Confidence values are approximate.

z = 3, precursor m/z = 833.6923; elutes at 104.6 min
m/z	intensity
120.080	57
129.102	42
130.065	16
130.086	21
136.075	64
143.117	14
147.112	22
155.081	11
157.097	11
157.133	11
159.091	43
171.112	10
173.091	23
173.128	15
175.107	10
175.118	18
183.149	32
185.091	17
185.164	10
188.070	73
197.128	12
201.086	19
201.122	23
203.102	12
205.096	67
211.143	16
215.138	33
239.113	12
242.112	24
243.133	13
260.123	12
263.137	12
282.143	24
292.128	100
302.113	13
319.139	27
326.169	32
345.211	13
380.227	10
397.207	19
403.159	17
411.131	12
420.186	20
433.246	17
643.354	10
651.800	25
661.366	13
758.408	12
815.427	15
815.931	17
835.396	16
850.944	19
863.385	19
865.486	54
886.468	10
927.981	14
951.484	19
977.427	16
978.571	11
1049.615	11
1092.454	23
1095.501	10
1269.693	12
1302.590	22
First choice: AESC[Carbamidomethyl]YLTWDAPLDNGGSEITHY
Confidence: 0.90
PTMs: carbamidomethylation on C4
Intensity explained: 28%
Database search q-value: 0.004
Organism: Mus musculus
Measured neutral mass: 2498.055 Da
Specificity: one end was not made by the enzyme
Residues whose order the peaks leave open: A1-E2, S3-A10, P11-L12, G15-I19, H21-Y22
Ion assignments: 136.075 Y immonium; 159.091 W immonium; 173.091 a2; 201.086 b2; 260.123 a3; 319.139 y2; 326.169 internal PLD; 397.207 internal DAPL; 403.159 internal TWD; 411.131 internal SC[Carbamidomethyl]Y; 420.186 y3; 651.800 y12^2+; 863.385 y8; 977.427 y9; 1092.454 y10; 1302.590 y12

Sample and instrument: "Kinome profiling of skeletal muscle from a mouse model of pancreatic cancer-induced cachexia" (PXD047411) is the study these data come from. Organism of origin: Mus musculus. Conditions of this sample: strain: C57BL/6J; material: quadriceps muscle; extract: multiplexed kinase inhibitor bead enrichment. Digestion was done with trypsin. Fragmentation was carried out by HCD, with Q Exactive HF as the instrument.